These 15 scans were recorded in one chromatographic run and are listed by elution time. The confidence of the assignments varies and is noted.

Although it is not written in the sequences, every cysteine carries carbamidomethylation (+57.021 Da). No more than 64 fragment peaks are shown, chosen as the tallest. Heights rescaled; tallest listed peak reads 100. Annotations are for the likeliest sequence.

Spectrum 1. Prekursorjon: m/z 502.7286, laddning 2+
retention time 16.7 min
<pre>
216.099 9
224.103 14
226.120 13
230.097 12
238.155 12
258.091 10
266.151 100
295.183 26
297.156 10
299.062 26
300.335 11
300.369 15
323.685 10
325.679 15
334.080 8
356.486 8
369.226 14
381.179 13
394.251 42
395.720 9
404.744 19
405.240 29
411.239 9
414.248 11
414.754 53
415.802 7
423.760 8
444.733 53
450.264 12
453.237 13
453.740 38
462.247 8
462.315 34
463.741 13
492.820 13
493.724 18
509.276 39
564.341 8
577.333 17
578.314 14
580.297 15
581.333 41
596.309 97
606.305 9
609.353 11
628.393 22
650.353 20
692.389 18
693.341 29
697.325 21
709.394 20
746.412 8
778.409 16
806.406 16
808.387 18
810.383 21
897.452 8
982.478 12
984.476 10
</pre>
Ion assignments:
y5 596.309
y3 394.251
y4 509.276
precursor-H3PO4++ 453.740
y2 295.183
y6 709.394
precursor-H2O++ 493.724
y7-H3PO4 778.409
Likeliest peptide: QS(ph)LSDVNR(+6) 0.99
Observed mass: 1003.443 Da

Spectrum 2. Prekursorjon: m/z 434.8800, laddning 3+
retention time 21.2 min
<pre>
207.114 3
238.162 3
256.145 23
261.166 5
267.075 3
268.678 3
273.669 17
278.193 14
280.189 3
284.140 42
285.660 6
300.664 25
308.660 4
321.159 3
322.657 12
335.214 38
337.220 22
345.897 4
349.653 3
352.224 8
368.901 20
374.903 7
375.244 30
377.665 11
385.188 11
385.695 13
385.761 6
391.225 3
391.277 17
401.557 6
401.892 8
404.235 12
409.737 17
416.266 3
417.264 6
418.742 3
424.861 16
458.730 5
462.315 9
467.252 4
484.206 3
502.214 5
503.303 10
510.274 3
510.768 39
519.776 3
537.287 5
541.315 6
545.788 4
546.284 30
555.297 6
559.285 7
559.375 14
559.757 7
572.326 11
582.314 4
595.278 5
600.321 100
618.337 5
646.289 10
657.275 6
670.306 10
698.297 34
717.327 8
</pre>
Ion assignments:
y9-H3PO4++ 510.768
y10-H3PO4++ 546.284
y3 375.244
y7-H3PO4++ 409.737
y2 278.193
y6-H3PO4++ 352.224
y9++ 559.757
y5-H3PO4 541.315
y2-NH3 261.166
b5 502.214
y7++ 458.730
y10++ 595.278
y8-H3PO4++ 467.252
b5-H2O 484.206
Likeliest peptide: LASDDR(+6)PS(ph)PPR(+6) 0.99
Observed mass: 1301.618 Da

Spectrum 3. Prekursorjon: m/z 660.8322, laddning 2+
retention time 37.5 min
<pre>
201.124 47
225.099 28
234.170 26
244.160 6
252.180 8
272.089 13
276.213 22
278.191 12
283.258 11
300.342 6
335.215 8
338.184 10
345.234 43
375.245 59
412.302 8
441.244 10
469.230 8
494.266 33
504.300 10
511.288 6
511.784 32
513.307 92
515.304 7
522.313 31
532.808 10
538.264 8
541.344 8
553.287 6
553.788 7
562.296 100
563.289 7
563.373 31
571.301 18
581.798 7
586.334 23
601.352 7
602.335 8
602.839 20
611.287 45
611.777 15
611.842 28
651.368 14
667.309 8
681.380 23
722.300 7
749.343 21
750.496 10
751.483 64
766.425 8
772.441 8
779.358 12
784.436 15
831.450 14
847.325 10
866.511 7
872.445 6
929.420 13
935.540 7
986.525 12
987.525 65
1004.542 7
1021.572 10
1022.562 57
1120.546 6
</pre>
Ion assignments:
y6 751.483
y9-H3PO4 1022.562
b2 201.124
y9-H3PO4++ 511.784
precursor-H3PO4++ 611.842
y2 283.258
int. LEEK(+4) 504.300
int. PLEE 469.230
y4 541.344
y3 412.302
int. PLEEK(+4) 601.352
y7 866.511
y8-H3PO4 935.540
y9 1120.546
Likeliest peptide: SISS(ph)DPLEEK(+4)K(+4) 0.70; else SIS(ph)SDPLEEK(+4)K(+4) 0.30
Observed mass: 1319.650 Da

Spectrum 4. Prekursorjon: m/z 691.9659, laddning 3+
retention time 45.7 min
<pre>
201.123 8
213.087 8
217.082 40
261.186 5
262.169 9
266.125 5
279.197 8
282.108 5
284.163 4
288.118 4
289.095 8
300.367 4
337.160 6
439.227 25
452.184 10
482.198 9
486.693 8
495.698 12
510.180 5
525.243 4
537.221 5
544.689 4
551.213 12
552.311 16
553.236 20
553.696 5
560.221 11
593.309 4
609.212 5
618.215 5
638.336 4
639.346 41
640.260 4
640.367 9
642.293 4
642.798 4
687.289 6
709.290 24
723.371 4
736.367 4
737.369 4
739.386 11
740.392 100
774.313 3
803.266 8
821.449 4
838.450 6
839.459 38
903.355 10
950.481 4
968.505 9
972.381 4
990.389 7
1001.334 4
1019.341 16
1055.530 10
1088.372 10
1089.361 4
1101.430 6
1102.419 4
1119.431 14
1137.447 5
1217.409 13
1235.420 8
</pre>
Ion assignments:
y6 740.392
y5 639.346
b2 217.082
y7 839.459
y3 439.227
b8-H3PO4 709.290
b6 553.236
y4 552.311
b10 1019.341
b12-H2O 1217.409
y9 1055.530
b11-H2O 1088.372
y8 968.505
b5 482.198
y2-NH3 262.169
b12 1235.420
int. CQ 289.095
int. VT 201.123
int. PD 213.087
y2 279.197
int. AGHA 337.160
b12-H2O++ 609.212
b11++ 553.696
b10++ 510.180
b12-H3PO4 1137.447
y2-H2O 261.186
b12++ 618.215
int. AGH 266.125
b7 640.260
y7-H2O 821.449
b11-H2O++ 544.689
b3 288.118
y8-H2O 950.481
y6-NH3 723.371
b10-H2O 1001.334
a6 525.243
Likeliest peptide: SEAGHASS(ph)PDSEVTSLCQK(+4) 0.95; else SEAGHAS(ph)SPDSEVTSLCQK(+4) 0.05
Observed mass: 2072.876 Da

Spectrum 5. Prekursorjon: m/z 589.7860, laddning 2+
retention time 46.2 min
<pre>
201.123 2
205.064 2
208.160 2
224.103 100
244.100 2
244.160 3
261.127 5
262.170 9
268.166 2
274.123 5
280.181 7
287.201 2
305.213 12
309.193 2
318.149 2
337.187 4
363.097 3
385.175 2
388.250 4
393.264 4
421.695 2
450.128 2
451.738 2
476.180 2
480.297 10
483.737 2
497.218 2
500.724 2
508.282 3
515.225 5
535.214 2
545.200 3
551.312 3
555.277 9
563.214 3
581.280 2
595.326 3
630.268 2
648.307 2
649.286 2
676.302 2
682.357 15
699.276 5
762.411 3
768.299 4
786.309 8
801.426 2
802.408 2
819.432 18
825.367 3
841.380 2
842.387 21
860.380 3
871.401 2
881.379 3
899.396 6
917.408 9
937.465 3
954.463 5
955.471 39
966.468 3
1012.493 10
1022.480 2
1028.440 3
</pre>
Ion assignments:
y7-H3PO4 819.432
y7 917.408
b2 262.170
b6 786.309
y2 280.181
b7 899.396
b6-H2O 768.299
y3 393.264
y4 508.282
b2-H2O 244.160
b8 1028.440
b7-H2O 881.379
precursor-NH3++ 581.280
b7-H3PO4 801.426
Likeliest peptide: EK(+4)QS(ph)NDLEK(+4) 0.25; else another sequence or form 0.75
Observed mass: 1177.557 Da

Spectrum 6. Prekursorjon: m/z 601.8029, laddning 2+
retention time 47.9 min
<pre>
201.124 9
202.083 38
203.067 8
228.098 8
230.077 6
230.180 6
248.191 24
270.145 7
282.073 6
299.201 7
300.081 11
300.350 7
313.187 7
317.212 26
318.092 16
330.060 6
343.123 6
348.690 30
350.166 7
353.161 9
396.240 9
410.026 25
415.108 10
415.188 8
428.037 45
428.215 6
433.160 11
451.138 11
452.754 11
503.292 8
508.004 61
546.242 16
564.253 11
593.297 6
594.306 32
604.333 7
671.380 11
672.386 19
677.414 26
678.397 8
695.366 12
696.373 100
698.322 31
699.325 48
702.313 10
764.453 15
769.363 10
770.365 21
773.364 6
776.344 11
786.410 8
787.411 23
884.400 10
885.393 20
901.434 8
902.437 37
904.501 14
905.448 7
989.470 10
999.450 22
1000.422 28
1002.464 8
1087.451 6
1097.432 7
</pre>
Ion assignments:
y7 677.414
y8 764.453
y10-H3PO4 904.501
y10-H3PO4++ 452.754
y4 396.240
b2 201.124
b3-H3PO4 270.145
b5-H3PO4 428.215
Likeliest peptide: SLS(ph)ASPALGSTK(+4) 0.85; else another sequence or form 0.15
Observed mass: 1201.591 Da

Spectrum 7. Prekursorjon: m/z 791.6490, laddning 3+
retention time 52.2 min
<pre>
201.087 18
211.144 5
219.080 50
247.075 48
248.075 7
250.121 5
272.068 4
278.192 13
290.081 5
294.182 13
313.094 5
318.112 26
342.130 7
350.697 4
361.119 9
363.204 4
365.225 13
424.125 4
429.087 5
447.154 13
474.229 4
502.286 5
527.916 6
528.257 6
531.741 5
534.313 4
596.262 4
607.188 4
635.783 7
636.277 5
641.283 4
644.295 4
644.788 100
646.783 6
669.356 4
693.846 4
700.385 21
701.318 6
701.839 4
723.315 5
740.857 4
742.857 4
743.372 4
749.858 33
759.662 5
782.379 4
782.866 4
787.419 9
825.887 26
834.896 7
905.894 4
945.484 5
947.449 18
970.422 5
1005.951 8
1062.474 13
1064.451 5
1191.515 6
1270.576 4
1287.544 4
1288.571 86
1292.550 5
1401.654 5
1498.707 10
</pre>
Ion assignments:
y11++ 644.788
y11 1288.571
a2 219.080
b2 247.075
y13++ 749.858
b3 318.112
y6 700.385
int. AE 201.087
y8 947.449
y3 365.225
y2 278.192
y9 1062.474
b4 447.154
y13 1498.707
int. AEC 361.119
y7 787.419
y11-H2O++ 635.783
y15-H3PO4++ 834.896
int. PED 342.130
y10 1191.515
y11-NH3++ 636.277
int. CST(ph) 429.087
y4 502.286
y12 1401.654
y9++ 531.741
int. EC 290.081
int. PL 211.144
y8++ 474.229
b5 607.188
y10++ 596.262
y6++ 350.697
y13-H2O++ 740.857
int. EC-H2O 272.068
Likeliest peptide: DMAECST(ph)PLPEDCSPTHSPR(+6) 0.55; else DMAECS(ph)TPLPEDCSPTHSPR(+6) 0.40
Observed mass: 2371.925 Da

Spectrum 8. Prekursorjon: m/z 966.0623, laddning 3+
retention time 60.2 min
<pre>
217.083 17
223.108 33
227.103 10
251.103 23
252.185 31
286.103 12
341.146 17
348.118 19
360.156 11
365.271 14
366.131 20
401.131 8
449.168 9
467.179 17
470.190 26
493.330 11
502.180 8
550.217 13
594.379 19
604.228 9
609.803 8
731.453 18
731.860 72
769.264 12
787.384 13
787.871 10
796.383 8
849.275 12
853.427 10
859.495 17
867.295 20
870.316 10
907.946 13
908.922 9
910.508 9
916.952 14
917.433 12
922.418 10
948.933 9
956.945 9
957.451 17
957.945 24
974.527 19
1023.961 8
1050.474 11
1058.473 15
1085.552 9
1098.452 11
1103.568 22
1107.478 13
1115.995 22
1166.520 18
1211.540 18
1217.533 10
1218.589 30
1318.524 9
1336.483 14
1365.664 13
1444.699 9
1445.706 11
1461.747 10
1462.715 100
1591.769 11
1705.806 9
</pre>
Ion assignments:
y12 1462.715
y12++ 731.860
a2 223.108
y2 252.185
y10 1218.589
int. PENE 470.190
y16-NH3++ 957.945
b2 251.103
y9 1103.568
y19-H3PO4++ 1115.995
b8-H3PO4 867.295
b3 366.131
y5 594.379
y8 974.527
b3-H2O 348.118
y20-H3PO4++ 1166.520
int. DT 217.083
int. PEN 341.146
b4 467.179
y16-H2O++ 957.451
y7 859.495
y18-H3PO4++ 1058.473
y3 365.271
b12-H3PO4 1336.483
b5-H2O 550.217
y13-H2O++ 787.384
y11 1365.664
y13 1591.769
int. PFD 360.156
y12-H2O 13C 1445.706
y4 493.330
y18-H2O++ 1098.452
y13-NH3++ 787.871
int. PE 227.103
y14 1705.806
y12-H2O 1444.699
int. PFDED 604.228
b4-H2O 449.168
y15-H2O++ 908.922
y9-H2O 1085.552
y10++ 609.803
y17++ 1023.961
y13++ 796.383
Likeliest peptide: YSDTTDS(ph)DPENEPFDEDQHTQITK(+4) 0.99
Observed mass: 2895.165 Da

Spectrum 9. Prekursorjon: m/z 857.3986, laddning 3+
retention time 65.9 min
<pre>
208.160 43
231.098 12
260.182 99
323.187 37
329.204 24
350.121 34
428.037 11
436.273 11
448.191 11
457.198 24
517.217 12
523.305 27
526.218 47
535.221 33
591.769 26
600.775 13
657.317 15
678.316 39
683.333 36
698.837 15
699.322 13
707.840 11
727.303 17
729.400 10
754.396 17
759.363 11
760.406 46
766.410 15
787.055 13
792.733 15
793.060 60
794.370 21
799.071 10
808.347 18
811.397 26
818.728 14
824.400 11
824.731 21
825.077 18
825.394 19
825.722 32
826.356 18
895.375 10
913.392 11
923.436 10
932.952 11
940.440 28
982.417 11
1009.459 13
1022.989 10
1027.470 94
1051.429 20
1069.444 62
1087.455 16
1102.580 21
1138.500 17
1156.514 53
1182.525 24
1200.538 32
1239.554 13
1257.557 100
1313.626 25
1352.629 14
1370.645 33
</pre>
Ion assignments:
y11 1257.557
b2 260.182
y9 1027.470
b10-H2O 1069.444
y10 1156.514
y2 208.160
y3 323.187
y6 683.333
y12 1370.645
b10-H2O++ 535.221
b11 1200.538
y8 940.440
y5 523.305
b11-H2O++ 591.769
y7 811.397
b12 1313.626
b8++ 457.198
b11-H2O 1182.525
b3-H3PO4 329.204
precursor-H3PO4+++ 824.731
y7-NH3 794.370
b7-H2O 808.347
b7 826.356
y10-H2O 1138.500
b10 1087.455
b13-H2O++ 698.837
b12++ 657.317
y12-H2O 1352.629
b13-NH3++ 699.322
y9-H2O 1009.459
b11++ 600.775
y11-H2O 1239.554
int. TE 231.098
b13++ 707.840
b9-H2O 982.417
y4 436.273
b8 913.392
b8-H2O++ 448.191
b8-H2O 895.375
Likeliest peptide: R(+6)PS(ph)PSSQSSSLLTESEQCSLDGK(+4) 0.85; else R(+6)PSPS(ph)SQSSSLLTESEQCSLDGK(+4) 0.10
Observed mass: 2569.174 Da

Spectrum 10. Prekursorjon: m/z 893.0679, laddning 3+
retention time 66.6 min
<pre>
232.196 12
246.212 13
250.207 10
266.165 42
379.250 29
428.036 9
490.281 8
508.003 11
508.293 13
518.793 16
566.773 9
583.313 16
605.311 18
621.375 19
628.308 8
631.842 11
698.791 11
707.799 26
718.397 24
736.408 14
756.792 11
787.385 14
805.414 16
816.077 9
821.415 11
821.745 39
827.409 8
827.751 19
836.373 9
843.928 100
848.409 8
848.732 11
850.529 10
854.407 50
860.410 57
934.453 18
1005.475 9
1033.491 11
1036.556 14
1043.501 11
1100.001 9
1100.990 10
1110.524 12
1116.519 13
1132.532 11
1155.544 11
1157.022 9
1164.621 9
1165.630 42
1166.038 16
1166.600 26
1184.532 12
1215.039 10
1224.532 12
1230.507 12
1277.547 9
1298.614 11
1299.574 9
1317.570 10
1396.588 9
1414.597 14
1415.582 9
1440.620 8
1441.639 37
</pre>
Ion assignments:
precursor-H3PO4+++ 860.410
b10 1165.630
y2 266.165
y3 379.250
y12-H3PO4++ 707.799
b6 718.397
y5 621.375
b5 605.311
b10++ 583.313
b9++ 518.793
y7-H3PO4 805.414
y12-H3PO4 1414.597
y6 736.408
int. LK(+4) 246.212
y4 508.293
y10-H3PO4 1230.507
b2 232.196
b11++ 631.842
y12++ 756.792
b19-H3PO4++ 1100.990
b21-H3PO4++ 1215.039
b4 490.281
Likeliest peptide: K(+4)VEEDLK(+4)ADEPSS(ph)EES(ph)DLEIDK(+4) 0.80; else K(+4)VEEDLK(+4)ADEPS(ph)SEES(ph)DLEIDK(+4) 0.20
Observed mass: 2676.182 Da

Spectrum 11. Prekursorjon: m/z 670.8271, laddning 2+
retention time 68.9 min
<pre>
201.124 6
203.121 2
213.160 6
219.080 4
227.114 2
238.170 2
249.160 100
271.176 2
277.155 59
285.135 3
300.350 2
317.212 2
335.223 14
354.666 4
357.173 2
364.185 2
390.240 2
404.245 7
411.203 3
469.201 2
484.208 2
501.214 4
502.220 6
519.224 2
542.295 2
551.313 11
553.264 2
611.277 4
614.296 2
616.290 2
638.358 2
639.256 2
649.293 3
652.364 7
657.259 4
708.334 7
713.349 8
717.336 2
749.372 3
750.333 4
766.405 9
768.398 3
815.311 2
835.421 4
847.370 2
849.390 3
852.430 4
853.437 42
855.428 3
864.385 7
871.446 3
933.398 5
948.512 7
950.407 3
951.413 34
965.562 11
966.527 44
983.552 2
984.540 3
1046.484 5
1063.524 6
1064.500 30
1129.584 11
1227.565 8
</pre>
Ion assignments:
a2 249.160
b2 277.155
y9-H3PO4 966.527
y8-H3PO4 853.437
y8 951.413
y9 1064.500
y3 335.223
y10-H3PO4 1129.584
y5-H3PO4 551.313
y7-H3PO4 766.405
y10 1227.565
y6-H3PO4 652.364
y7 864.385
y4-H3PO4 404.245
y4 502.220
int. IS 201.124
y9-H2O 1046.484
y8-H2O 933.398
y6 750.333
y5 649.293
y3-H2O 317.212
y2 238.170
b3 390.240
int. YIS 364.185
y4-H2O 484.208
Likeliest peptide: IYISNTFS(ph)PSK(+4) 0.99
Observed mass: 1339.640 Da

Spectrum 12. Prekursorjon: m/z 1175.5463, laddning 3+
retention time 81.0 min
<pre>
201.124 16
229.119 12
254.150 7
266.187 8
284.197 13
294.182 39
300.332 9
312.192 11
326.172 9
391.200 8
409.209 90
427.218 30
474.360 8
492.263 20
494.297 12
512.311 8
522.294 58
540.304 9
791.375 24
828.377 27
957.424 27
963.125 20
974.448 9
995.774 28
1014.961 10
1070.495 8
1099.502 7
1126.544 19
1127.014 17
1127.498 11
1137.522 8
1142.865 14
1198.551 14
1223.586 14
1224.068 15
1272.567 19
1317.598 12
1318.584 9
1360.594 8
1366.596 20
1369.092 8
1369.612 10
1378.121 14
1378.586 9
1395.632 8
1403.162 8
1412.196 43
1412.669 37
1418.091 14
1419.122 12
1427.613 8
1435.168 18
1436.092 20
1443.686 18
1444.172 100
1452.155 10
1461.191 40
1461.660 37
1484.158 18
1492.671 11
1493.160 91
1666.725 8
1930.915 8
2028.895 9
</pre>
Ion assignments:
y27-H3PO4++ 1444.172
y27++ 1493.160
b4-H2O 409.209
b5-H2O 522.294
int. LPT-H2O 294.182
b4 427.218
y16-H2O++ 957.424
y24++ 1366.596
y4 492.263
y22++ 1272.567
y27-H2O++ 1484.158
a2 201.124
b2 229.119
y24-H3PO4++ 1317.598
int. LPT 312.192
y17++ 1014.961
b3 326.172
y17 2028.895
b5 540.304
a5 512.311
y17-H3PO4 1930.915
y30+++ 1099.502
int. PGV 254.150
Likeliest peptide: DLPTIPGVTSPSSDEPPM(ox)EASQSHLR(+6)NS(ph)PEDK(+4) 0.65; else DLPTIPGVTSPSSDEPPM(ox)EASQS(ph)HLR(+6)NSPEDK(+4) 0.15; else DLPTIPGVTSPSSDEPPM(ox)EAS(ph)QSHLR(+6)NSPEDK(+4) 0.05
Observed mass: 3523.617 Da

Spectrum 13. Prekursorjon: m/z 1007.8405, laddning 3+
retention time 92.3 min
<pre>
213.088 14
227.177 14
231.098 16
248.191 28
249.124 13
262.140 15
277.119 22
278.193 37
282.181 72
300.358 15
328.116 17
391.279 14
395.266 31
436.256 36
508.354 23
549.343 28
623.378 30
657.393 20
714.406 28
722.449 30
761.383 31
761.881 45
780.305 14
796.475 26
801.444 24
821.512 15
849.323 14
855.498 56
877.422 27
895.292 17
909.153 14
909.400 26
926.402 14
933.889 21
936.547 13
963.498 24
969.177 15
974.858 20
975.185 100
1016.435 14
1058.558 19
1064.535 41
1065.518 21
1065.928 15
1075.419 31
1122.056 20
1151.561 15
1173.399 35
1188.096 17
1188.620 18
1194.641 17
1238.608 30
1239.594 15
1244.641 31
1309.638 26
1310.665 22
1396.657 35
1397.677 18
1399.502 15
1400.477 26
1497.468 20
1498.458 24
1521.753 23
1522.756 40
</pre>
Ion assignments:
precursor-H3PO4+++ 975.185
y11 1064.535
b5-H3PO4 436.256
y15 1396.657
y25++ 1244.641
y13 1238.608
b6-H3PO4 549.343
b8-NH3 877.422
y14 1309.638
b8-H3PO4 796.475
y10 963.498
y23++ 1122.056
y24++ 1188.096
y12 1151.561
Likeliest peptide: GS(ph)PLVLK(+4)DPSLFSSLSASSTSSHGSSAAQK(+4) 0.90
Observed mass: 3020.500 Da

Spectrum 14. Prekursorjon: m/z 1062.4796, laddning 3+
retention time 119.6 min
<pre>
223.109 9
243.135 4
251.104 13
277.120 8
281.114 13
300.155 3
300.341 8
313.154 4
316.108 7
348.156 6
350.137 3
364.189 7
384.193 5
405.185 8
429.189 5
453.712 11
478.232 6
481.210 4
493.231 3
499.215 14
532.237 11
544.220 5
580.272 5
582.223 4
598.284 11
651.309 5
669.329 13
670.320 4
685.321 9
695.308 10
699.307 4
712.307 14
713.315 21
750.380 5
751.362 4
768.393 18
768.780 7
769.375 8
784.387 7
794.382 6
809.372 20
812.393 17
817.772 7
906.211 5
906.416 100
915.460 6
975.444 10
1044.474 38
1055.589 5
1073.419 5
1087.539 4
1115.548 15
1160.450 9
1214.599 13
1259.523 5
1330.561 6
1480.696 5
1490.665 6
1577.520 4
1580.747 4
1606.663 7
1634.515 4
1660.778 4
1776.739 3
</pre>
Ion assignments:
y8 906.416
b6 713.315
y7 809.372
b7 812.393
int. PSQAD 499.215
y6 712.307
b2 251.104
y8++ 453.712
int. PSQADV 598.284
b5-H2O 532.237
y9-H3PO4 975.444
b6-H2O 695.308
y10 1160.450
a2 223.109
a6 685.321
int. FE 277.120
y7++ 405.185
b3 364.189
y14 1606.663
a7 784.387
y2 316.108
int. PPPAD 478.232
y12 1330.561
int. FEA 348.156
b7-H2O 794.382
y3 429.189
y4 544.220
y9 1073.419
y11 1259.523
b14 1480.696
int. PSQ 313.154
int. IE 243.135
int. EGY 350.137
b4 493.231
int. IEG 300.155
Likeliest peptide: SYIEGYVPSQADVAVFEAVSS(ph)PPPADLCH 0.98
Observed mass: 3184.417 Da

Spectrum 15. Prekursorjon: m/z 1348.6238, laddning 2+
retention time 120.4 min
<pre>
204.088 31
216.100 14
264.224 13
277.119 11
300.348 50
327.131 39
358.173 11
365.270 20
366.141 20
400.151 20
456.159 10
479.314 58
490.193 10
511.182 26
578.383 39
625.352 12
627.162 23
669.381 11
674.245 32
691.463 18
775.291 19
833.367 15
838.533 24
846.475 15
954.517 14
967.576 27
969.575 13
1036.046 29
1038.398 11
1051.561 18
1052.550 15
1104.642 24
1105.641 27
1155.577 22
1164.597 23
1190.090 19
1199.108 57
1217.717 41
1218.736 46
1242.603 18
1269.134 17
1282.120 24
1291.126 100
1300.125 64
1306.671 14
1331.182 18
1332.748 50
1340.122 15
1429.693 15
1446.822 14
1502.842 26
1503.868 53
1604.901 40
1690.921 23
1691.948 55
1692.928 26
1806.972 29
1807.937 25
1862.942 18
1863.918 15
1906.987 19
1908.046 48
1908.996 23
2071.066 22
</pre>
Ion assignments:
y22++ 1291.126
y4 479.314
y11 1332.748
y10 1217.717
y5 578.383
y9 13C 1105.641
y8 967.576
y13 1502.842
y22-H2O++ 1282.120
y7 838.533
y9 1104.642
b5 627.162
y15 1690.921
y20-NH3++ 1155.577
b4-H3PO4 400.151
y3 365.270
y17 1906.987
y6 691.463
precursor-NH3++ 1340.122
y2 264.224
Likeliest peptide: DSS(ph)QEYTDSTGIDLHEFLVNTLK(+4) 0.50; else DS(ph)SQEYTDSTGIDLHEFLVNTLK(+4) 0.45
Observed mass: 2695.233 Da

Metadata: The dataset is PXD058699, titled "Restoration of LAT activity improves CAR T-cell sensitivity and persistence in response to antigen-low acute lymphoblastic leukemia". Taxon: Homo sapiens. Experimental condition: strain: Jurkat (CD22BBz CAR clone) co-incubated with NALM6; material: cells; time: 15 min co-incubation; extract: phosphopeptides (TiO2 and Fe-NTA enrichment); fraction: high pH fraction 6. Proteins were digested with trypsin. Mass spectrometer: Q Exactive HF-X. Fragmentation method: HCD.